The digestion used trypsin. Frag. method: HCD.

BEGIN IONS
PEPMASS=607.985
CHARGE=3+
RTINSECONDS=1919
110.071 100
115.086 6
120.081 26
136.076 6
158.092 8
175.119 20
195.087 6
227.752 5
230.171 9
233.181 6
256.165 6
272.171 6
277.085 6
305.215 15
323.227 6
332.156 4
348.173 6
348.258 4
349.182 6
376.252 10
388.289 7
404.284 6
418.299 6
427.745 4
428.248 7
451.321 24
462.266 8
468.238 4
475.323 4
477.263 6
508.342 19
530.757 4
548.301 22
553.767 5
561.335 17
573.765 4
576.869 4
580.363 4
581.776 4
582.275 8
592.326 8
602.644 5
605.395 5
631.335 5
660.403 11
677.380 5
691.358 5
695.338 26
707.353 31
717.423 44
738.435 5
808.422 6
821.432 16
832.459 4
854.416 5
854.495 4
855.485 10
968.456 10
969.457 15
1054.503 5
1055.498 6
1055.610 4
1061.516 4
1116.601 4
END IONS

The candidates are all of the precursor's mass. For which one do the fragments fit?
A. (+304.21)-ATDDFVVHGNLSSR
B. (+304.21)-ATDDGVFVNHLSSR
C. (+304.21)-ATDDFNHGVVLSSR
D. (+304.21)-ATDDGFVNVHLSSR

Answer: C

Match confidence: 99%
Peak labels:
| m/z | ion |
|---|---|
| 110.071 | immonium H |
| 120.081 | immonium F |
| 158.092 | y1-NH3 |
| 175.119 | y1 |
| 195.087 | internal HG |
| 256.165 | internal GVV |
| 305.215 | cleaved tag |
| 332.156 | y3-NH3 |
| 348.258 | a1 |
| 349.182 | y3 |
| 376.252 | b1 |
| 427.745 | y8^2 |
| 462.266 | y4 |
| 561.335 | y5 |
| 581.776 | b8^2 |
| 592.326 | b3 |
| 660.403 | y6 |
| 707.353 | b4 |
| 717.423 | y7 |
| 854.416 | b5 |
| 968.456 | b6 |